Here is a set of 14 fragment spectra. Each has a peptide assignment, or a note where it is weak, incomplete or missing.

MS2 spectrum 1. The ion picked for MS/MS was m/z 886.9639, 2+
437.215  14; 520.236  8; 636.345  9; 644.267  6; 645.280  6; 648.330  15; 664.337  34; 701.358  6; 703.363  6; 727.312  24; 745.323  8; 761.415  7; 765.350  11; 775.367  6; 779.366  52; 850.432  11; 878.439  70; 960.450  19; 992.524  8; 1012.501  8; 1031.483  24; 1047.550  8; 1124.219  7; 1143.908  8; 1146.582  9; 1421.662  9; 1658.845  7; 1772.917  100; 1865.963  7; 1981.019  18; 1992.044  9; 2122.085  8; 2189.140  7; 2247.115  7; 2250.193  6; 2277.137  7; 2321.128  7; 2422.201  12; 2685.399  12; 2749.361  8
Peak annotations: 648.330 [y5], 761.415 [y6 +I], 703.363 [y11^2], 1012.501 [b8], 878.439 [prec-NH3^2], 1772.917 [prec]
Candidates: {"[Delta:H(2)C(2)]-ILDKC[Carbamidomethyl]NEIISWLDK": 0.35, "something else": 0.65}
Measured neutral mass: 1771.913 Da

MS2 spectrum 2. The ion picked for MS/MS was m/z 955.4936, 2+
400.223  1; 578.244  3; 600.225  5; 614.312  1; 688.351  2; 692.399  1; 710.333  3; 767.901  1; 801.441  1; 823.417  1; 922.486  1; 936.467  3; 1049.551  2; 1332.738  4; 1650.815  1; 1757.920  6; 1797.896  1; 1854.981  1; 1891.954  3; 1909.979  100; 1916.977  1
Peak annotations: 710.333 [y6], 823.417 [y7 +L], 922.486 [y8 +V], 1332.738 [y12], 767.901 [y14^2 +SD], 578.244 [b5], 1909.979 [prec]
Candidates: {"LFDSDPITVVLPEEVSK + a sodium ion in place of a proton (+21.982 Da) (site open)": 0.40, "something else": 0.60}
Measured neutral mass: 1908.973 Da

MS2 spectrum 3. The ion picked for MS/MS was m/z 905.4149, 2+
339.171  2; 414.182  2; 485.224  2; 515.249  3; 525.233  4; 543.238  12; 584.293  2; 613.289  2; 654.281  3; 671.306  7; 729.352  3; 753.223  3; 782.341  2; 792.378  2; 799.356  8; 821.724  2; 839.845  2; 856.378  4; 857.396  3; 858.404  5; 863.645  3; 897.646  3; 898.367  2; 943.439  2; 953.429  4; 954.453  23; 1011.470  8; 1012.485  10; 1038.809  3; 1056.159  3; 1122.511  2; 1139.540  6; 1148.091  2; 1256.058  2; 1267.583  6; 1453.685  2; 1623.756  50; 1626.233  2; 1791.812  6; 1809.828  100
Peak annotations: 857.396 [y9], 954.453 [y10 +P], 1011.470 [y11 +G], 1139.540 [y12 +Q], 1267.583 [y14 +GA], 1453.685 [y16 +SV], 1623.756 [y18 +P[Oxidation]G], 543.238 [b6], 799.356 [b9 +GAQ], 856.378 [b10 +G], 953.429 [b11 +P], 1122.511 [y12-NH3], 525.233 [b6-H2O], 1809.828 [prec]
Candidates: {"GEP[Oxidation]GSVGAQGPPGPSGEEGK": 0.40, "something else": 0.60}
Measured neutral mass: 1808.815 Da

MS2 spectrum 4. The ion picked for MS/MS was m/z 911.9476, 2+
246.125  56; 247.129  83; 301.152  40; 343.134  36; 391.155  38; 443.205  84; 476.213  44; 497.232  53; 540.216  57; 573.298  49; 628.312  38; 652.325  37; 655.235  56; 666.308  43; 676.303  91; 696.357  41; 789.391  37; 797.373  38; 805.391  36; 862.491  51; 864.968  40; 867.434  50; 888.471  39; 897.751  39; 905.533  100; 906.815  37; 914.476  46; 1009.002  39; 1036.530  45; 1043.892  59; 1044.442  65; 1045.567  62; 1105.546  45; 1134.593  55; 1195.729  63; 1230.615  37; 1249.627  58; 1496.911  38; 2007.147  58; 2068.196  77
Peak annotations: 676.303 [y5], 789.391 [y6 +I], 888.471 [y7 +V], 1134.593 [y9 +VF], 1249.627 [y10 +D], 246.125 [a2]
Candidates: {"C[Carbamidomethyl]LSVNDVFVIEEWGR": 0.80, "something else": 0.20}
Measured neutral mass: 1821.881 Da

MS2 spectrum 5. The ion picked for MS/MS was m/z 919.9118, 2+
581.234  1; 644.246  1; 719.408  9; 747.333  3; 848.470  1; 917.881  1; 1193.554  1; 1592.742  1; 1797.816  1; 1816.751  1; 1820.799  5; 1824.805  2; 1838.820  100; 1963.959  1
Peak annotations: 719.408 [y6], 1193.554 [y10], 747.333 [y13^2 +QGN[Deamidated]], 1592.742 [y14 +V], 644.246 [b6]
Candidates: {"DEVQGN[Deamidated]GC[Carbamidomethyl]EQPSFQIK picked at isotope +2": 0.70, "something else": 0.30}
Measured neutral mass: 1837.809 Da (M+2 peak)

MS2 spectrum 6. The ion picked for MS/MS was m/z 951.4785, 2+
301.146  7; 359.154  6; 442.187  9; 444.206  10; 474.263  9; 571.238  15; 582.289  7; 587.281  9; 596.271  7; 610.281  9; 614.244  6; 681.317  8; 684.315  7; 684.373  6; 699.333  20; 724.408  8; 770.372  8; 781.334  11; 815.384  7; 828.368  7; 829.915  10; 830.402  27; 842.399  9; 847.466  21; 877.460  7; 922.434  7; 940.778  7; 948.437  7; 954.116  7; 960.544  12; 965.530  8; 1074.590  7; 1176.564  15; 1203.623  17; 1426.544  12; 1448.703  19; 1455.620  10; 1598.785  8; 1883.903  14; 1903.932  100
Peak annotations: 444.206 [y5], 699.333 [y8 +PSA], 828.368 [y9 +E], 847.466 [b7], 960.544 [b8 +L], 1074.590 [b9 +N], 1203.623 [b10 +E], 681.317 [y8-H2O]
Candidates: {"YIKDDVILNEPSADAPAA": 0.90}
Formula: C84H132N20O30
Mass error: +0.3 ppm
Share of listed intensity explained: 21%
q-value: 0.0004
Source protein: Integral membrane protein 2B (Itm2b, O89051)
Measured neutral mass: 1900.942 Da
Order not shown by the fragments: Y1-I7, P11-A13, D14-A18

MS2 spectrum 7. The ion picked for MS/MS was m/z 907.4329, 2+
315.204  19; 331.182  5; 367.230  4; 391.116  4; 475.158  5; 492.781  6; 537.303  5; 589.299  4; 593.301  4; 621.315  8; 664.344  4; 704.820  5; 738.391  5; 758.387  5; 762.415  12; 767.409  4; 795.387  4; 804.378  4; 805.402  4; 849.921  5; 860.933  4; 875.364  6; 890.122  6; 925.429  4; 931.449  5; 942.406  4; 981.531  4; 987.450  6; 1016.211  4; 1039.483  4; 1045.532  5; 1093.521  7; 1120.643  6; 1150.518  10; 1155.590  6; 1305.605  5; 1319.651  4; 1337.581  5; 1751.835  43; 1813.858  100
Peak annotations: 315.204 [y3 +PAK], 593.301 [y5 +FM], 664.344 [y6 +A], 987.450 [b8], 1150.518 [b9 +Y], 1813.858 [prec]
Candidates: {"ME[Dehydrated]M[Oxidation]LIEELYAFMPAK": 0.15, "M[Oxidation]E[Dehydrated]MLIEELYAFMPAK": 0.05, "M[Oxidation]EMLIE[Dehydrated]ELYAFMPAK": 0.05, "M[Oxidation]EMLIEE[Dehydrated]LYAFMPAK": 0.05, "something else": 0.70}
Measured neutral mass: 1812.851 Da

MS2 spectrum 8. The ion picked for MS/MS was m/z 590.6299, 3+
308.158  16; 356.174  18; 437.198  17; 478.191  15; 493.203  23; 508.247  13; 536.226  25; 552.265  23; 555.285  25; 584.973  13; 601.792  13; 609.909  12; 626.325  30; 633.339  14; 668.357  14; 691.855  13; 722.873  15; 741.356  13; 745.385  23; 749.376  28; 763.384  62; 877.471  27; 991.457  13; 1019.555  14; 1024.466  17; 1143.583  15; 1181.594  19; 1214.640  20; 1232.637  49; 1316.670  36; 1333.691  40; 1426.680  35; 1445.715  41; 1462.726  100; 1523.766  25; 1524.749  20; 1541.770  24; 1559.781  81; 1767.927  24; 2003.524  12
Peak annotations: no ion series assigned
Candidates: unassigned
Measured neutral mass: 1768.868 Da

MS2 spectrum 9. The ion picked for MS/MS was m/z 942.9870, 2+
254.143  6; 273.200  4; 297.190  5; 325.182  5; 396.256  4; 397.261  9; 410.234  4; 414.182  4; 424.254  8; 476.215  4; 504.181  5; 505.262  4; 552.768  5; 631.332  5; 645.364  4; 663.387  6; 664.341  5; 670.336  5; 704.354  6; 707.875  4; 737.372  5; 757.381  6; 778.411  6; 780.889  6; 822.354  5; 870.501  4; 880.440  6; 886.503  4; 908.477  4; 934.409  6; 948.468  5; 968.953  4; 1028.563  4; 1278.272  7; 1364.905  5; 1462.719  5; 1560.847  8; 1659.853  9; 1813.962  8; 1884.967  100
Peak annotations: 663.387 [y5], 778.411 [y6 +D], 780.889 [y14^2], 1659.853 [y15 +V], 1813.962 [y17 +PG], 325.182 [b4], 424.254 [b5 +V], 645.364 [y5-H2O], 297.190 [a4], 1884.967 [prec]
Candidates: {"APGVVGPTEADIDFDIIR": 0.65, "something else": 0.35}
Measured neutral mass: 1883.959 Da

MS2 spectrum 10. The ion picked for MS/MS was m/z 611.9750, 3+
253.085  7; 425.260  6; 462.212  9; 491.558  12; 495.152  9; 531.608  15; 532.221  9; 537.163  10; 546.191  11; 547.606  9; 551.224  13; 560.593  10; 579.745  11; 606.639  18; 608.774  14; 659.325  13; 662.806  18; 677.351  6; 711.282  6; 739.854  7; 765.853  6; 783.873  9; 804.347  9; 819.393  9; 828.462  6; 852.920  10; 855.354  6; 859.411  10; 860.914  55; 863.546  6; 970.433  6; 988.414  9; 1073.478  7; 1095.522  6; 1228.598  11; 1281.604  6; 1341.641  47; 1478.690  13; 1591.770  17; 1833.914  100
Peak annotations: 425.260 [y3 +HLR], 1341.641 [y11], 1478.690 [y12 +H], 739.854 [y12^2], 1591.770 [y13 +L], 860.914 [y14^2 +E], 859.411 [b7], 659.325 [y5-NH3], 662.806 [y11-NH3^2], 1833.914 [prec]
Candidates: {"IELHNHDLGENHHLR": 0.85, "something else": 0.15}
Formula: C78H120N28O24
Mass error: +0.1 ppm
Share of listed intensity explained: 51%
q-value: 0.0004
Measured neutral mass: 1832.903 Da
Order not shown by the fragments: N5-D7, L8-H12, H13-R15

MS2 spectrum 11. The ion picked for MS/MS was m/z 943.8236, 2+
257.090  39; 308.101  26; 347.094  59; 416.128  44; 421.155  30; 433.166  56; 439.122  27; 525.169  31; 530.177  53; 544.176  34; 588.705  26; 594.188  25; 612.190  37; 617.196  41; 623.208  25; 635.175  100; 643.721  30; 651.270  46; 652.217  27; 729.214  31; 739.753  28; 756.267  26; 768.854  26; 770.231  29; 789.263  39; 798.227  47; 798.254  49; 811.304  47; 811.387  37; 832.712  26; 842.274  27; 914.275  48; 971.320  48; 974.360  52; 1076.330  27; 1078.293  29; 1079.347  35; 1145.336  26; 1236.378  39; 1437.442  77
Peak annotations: 651.270 [y6], 811.304 [y7 +C[Carbamidomethyl]], 974.360 [y8 +Y], 347.094 [b3 +ADC[Carbamidomethyl]], 635.175 [b5 +C[Carbamidomethyl]Q], 798.254 [b6 +Y], 1076.330 [b8 +DY], 1236.378 [b9 +C[Carbamidomethyl]], 1437.442 [b11 +NS], 612.190 [internal-C[Carbamidomethyl]C[Carbamidomethyl]QY]
Candidates: {"ADC[Carbamidomethyl]C[Carbamidomethyl]QYDYC[Carbamidomethyl]NSWSSA": 0.90}
Formula: C76H103N21O30S3
Mass error: -0.8 ppm
Share of listed intensity explained: 34%
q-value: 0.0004
Source protein: Lymphocyte antigen 6 complex locus protein G5b (Ly6g5b, Q8K1T4)
Measured neutral mass: 1885.633 Da
Order not shown by the fragments: A1-C3, C4-Q5, N10-S11, W12-A15

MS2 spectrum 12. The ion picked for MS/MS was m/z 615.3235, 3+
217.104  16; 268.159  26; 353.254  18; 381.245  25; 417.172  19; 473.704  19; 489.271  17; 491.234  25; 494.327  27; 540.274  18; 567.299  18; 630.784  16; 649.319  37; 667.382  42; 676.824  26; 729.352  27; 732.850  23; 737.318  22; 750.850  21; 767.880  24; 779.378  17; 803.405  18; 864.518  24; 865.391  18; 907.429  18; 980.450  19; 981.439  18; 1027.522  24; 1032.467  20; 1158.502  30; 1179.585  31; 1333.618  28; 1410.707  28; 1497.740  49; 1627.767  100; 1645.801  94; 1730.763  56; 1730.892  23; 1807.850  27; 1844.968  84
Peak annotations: 729.352 [y7], 980.450 [y9 +NH], 540.274 [y10^2 +V], 767.880 [y15^2], 1730.892 [y17 +IT[Dehydrated]], 381.245 [b4], 494.327 [b5 +I], 864.518 [b9], 1333.618 [y13-NH3], 353.254 [a4]
Candidates: {"LIT[Dehydrated]AIGDVVNHDPAVGDR": 0.35, "something else": 0.65}
Measured neutral mass: 1842.949 Da

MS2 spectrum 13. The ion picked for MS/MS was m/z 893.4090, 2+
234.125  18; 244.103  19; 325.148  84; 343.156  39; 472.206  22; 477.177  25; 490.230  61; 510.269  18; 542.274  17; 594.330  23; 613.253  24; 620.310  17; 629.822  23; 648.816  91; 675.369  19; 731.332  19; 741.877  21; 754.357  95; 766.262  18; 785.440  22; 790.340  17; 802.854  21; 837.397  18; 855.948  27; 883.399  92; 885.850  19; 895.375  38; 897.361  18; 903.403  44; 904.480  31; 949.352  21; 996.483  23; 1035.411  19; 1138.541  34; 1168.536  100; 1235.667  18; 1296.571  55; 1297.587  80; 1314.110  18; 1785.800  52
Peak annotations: 883.399 [y8], 996.483 [y9 +I], 1168.536 [y11 +DG], 1296.571 [y12 +Q], 343.156 [b3 +EVN], 490.230 [b4 +F], 790.340 [b7 +QDG], 325.148 [b3-H2O]
Candidates: {"EVNFQDGIDC[Carbamidomethyl]GGAYIK": 0.80, "something else": 0.20}
Measured neutral mass: 1784.803 Da

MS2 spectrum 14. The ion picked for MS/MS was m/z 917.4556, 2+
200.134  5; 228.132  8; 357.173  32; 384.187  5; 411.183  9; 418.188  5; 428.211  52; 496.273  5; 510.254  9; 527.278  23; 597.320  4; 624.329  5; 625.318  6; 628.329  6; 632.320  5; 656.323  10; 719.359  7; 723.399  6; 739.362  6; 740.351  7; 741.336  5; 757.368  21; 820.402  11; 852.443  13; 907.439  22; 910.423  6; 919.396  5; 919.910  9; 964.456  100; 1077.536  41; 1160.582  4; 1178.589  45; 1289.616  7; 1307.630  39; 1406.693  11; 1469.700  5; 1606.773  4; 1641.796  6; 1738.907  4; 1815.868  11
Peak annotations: 1077.536 [y9], 1178.589 [y10 +T], 1307.630 [y11 +Q[Deamidated]], 1406.693 [y12 +V], 739.362 [y13^2 +A], 1606.773 [y14 +E], 228.132 [b2 +NL], 357.173 [b3 +E], 428.211 [b4 +A], 527.278 [b5 +V], 656.323 [b6 +Q[Deamidated]], 757.368 [b7 +T], 597.320 [y5-NH3], 1289.616 [y11-H2O], 411.183 [b4-NH3], 510.254 [b5-NH3], 740.351 [b7-NH3], 628.329 [a6]
Candidates: {"NLEAVQ[Deamidated]TDFSNEPLQK": 0.70, "something else": 0.30}
Measured neutral mass: 1832.897 Da

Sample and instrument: This one is from Mus musculus. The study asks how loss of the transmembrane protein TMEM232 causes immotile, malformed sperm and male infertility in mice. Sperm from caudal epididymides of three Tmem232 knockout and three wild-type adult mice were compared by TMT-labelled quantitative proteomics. Digestion of the proteins employed trypsin. For these measurements the instrument was timsTOF Pro. Fragments with a clear isotope pattern were recalculated as singly charged ions.